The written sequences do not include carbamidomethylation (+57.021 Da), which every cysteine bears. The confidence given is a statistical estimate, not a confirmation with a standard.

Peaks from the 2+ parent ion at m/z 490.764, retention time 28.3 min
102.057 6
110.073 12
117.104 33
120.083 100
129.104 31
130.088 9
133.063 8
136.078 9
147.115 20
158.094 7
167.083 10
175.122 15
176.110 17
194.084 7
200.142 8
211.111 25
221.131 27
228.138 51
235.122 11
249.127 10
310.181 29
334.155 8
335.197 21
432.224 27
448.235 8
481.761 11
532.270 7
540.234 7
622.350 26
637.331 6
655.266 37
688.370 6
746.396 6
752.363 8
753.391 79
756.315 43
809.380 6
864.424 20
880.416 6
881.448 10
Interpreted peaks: y1 +K (147.12) | y3 +ST (335.20) | y6 +STV (622.35) | y7 +M (753.39) | y8 +Q (881.45) | b2 +VQ (228.14) | y1-H2O (129.10) | y1-NH3 (130.09) | y8-NH3 (864.42) | y8-H2O^2 (432.22) | b2-NH3 (211.11) | a2 (200.14) | precursor-H2O^2 (481.76)
Rank 1: VQMSTVSTK (99%)
PTMs: none; Elemental formula: C40H73N11O15S; Bonds covered: 5 of 8; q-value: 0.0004; Protein's organism: Carnobacterium divergens; Measured neutral mass: 979.513 Da

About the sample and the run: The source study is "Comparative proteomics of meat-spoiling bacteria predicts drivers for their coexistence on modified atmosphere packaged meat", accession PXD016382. Conditions of this sample: material: bacterial cells; medium: meat simulation medium; time: exponential growth phase. Enzymatic digestion was performed using trypsin. Data were collected with HCD fragmentation on Q Exactive HF-X.